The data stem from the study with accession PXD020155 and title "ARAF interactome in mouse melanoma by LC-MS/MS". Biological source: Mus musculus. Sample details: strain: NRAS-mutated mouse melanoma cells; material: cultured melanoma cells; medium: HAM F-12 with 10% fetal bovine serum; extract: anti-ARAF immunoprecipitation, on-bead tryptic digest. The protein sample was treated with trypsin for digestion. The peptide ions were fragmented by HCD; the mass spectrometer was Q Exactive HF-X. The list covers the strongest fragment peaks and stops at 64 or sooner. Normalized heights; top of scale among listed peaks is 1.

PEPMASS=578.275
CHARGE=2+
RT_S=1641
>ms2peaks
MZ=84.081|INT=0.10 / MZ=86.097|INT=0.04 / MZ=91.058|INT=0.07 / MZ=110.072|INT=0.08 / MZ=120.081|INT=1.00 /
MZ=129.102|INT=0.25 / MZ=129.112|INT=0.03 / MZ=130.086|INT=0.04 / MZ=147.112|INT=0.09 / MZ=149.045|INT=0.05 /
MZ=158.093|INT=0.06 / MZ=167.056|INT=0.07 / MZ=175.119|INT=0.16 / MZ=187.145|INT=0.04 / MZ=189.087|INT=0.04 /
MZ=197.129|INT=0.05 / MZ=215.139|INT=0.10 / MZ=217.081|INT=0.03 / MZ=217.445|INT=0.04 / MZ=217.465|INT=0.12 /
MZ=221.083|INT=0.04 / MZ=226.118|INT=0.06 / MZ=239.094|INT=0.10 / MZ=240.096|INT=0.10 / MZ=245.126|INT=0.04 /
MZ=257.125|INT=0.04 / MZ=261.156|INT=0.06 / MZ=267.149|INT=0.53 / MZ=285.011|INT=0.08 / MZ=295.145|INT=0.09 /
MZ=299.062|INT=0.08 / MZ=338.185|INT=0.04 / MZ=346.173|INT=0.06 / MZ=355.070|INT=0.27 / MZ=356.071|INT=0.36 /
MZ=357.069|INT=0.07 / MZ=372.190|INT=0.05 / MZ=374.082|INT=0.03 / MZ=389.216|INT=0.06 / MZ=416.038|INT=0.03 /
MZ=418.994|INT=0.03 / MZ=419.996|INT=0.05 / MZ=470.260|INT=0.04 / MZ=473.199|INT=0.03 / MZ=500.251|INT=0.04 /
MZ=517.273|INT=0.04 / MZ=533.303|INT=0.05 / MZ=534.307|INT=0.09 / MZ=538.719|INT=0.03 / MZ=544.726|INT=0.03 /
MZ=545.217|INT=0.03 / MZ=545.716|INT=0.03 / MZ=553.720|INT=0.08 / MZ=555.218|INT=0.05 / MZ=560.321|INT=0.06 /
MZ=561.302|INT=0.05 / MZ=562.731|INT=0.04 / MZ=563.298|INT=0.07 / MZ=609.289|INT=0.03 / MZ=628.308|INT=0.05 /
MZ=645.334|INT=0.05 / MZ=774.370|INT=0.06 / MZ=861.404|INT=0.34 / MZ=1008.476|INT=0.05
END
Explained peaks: y1 +K (147.112), y2 +N (261.156), y3 +Q (389.216), y4 +Q (517.273), y5 +Q (645.334), y6 +E (774.370), y7 +S (861.404), y8 +F (1008.476), b2 +FF (295.145), y1-H2O (129.102), y1-NH3 (130.086), y3-NH3 (372.190), y4-NH3 (500.251), y5-NH3 (628.308), a2 (267.149), internal SE-CO (189.087), internal SE (217.081), internal QQ (257.125), internal SEQQ (473.199), imm(K-NH3) (84.081), imm(F) (120.081)
Suggested sequence: FFSEQQQNK
Match confidence: very high
Next best: none
PTMs: none
Calculated monoisotopic mass: 1154.5356 Da
Intensity explained: 50%
Bonds covered: 8 of 8
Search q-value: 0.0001
Order taken from the database: none